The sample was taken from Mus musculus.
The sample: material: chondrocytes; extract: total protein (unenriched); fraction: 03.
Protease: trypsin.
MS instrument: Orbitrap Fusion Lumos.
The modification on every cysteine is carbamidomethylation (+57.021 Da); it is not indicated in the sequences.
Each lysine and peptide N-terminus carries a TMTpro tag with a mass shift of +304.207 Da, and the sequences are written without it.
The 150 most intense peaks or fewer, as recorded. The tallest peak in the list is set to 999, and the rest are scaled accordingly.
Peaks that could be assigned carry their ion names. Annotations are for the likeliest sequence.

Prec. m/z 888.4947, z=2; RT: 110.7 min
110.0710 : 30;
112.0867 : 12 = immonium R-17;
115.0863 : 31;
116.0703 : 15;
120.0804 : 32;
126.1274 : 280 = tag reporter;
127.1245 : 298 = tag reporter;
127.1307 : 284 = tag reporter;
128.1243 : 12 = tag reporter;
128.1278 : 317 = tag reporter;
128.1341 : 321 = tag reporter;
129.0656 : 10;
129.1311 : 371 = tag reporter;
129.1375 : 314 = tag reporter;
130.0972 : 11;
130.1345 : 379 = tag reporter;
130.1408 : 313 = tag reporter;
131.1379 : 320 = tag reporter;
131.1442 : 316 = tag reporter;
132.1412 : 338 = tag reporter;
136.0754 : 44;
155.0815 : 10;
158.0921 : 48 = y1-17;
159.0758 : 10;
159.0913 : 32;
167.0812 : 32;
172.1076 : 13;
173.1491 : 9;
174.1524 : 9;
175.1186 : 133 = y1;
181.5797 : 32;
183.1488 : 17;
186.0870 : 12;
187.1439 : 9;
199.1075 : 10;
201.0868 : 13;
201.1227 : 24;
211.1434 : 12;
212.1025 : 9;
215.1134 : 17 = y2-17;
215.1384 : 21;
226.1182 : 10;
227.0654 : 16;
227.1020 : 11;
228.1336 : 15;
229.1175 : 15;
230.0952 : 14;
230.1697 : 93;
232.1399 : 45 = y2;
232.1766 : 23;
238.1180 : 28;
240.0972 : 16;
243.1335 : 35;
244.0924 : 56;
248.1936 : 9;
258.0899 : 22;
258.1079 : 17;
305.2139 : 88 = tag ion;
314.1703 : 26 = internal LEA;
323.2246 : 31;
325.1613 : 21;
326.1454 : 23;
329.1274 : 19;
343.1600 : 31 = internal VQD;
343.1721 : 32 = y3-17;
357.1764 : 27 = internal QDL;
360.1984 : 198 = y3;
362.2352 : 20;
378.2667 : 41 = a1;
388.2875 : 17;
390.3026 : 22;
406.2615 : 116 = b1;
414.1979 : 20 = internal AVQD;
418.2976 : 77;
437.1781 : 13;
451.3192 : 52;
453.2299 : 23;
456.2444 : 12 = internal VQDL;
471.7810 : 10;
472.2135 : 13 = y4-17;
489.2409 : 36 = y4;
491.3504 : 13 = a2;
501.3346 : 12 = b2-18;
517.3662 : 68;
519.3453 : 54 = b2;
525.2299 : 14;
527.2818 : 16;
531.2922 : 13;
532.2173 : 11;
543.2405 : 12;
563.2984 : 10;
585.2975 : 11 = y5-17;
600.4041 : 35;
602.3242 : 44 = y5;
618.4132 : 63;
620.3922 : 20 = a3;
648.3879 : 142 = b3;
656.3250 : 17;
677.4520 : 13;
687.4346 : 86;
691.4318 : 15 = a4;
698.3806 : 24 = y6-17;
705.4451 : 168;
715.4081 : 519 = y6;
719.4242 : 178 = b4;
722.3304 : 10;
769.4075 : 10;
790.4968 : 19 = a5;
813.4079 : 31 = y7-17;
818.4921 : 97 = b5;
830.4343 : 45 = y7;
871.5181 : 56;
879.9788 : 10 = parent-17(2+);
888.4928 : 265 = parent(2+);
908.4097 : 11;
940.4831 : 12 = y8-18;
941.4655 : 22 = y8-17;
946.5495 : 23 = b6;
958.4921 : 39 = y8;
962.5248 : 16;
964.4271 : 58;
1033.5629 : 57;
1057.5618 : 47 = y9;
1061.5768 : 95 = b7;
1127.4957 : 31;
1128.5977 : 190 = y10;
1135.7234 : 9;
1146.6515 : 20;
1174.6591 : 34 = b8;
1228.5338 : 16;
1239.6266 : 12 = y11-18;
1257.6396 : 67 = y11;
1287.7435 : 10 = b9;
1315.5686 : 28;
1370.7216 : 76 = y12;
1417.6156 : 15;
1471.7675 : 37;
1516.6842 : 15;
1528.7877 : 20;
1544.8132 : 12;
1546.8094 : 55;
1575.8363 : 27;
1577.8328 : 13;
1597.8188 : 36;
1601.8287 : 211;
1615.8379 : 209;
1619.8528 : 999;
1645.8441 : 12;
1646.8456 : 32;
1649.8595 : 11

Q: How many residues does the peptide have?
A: 13 residues in total.

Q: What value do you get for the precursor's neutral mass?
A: 1774.975 Da. Working: subtract the proton mass 1.00728 from the m/z, then multiply by 2.

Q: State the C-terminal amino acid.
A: Arginine, symbol R.

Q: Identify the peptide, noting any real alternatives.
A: TLEAVQDLLEQGR (0.99)

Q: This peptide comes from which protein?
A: Fatty acid synthase (Fasn, P19096), residues 430 to 442.

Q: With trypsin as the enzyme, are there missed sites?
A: No.

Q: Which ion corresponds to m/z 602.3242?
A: The signal at m/z 602.3242 is annotated y5: the last 5 residues (LEQGR), charge 1+.